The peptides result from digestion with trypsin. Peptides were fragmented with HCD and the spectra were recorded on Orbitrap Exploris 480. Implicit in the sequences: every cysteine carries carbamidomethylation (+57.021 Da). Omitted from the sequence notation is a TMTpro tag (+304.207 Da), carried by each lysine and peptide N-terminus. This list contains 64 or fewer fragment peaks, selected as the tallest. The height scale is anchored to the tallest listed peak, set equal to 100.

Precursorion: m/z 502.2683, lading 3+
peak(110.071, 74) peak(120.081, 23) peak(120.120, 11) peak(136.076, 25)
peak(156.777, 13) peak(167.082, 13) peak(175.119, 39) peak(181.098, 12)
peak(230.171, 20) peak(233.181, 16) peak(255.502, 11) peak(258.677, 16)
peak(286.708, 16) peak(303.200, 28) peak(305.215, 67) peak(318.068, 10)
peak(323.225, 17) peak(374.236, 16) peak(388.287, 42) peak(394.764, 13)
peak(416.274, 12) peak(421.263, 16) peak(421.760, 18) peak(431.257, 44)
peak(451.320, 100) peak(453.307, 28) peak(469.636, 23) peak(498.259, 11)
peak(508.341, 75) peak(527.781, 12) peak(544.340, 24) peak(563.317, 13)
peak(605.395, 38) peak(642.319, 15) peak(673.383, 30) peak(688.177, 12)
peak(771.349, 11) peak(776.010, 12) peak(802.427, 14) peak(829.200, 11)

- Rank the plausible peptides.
  S[Phospho]GLEEPGK (confidence 99%)

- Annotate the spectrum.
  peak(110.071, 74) [?] peak(120.081, 23) [?] peak(120.120, 11) [?] peak(136.076, 25) [?]
peak(156.777, 13) [?] peak(167.082, 13) [?] peak(175.119, 39) [?] peak(181.098, 12) [?]
peak(230.171, 20) [?] peak(233.181, 16) [?] peak(255.502, 11) [?] peak(258.677, 16) [?]
peak(286.708, 16) [?] peak(303.200, 28) [y3++] peak(305.215, 67) [cleaved tag] peak(318.068, 10) [?]
peak(323.225, 17) [?] peak(374.236, 16) [?] peak(388.287, 42) [?] peak(394.764, 13) [?]
peak(416.274, 12) [?] peak(421.263, 16) [?] peak(421.760, 18) [?] peak(431.257, 44) [b2-H3PO4+]
peak(451.320, 100) [y1+] peak(453.307, 28) [?] peak(469.636, 23) [?] peak(498.259, 11) [?]
peak(508.341, 75) [y2+] peak(527.781, 12) [?] peak(544.340, 24) [b3-H3PO4+] peak(563.317, 13) [?]
peak(605.395, 38) [y3+] peak(642.319, 15) [b3+] peak(673.383, 30) [b4-H3PO4+] peak(688.177, 12) [?]
peak(771.349, 11) [?] peak(776.010, 12) [?] peak(802.427, 14) [b5-H3PO4+] peak(829.200, 11) [?]

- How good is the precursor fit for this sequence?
  We calculate m/z 502.2683, so the error is 0.0 ppm.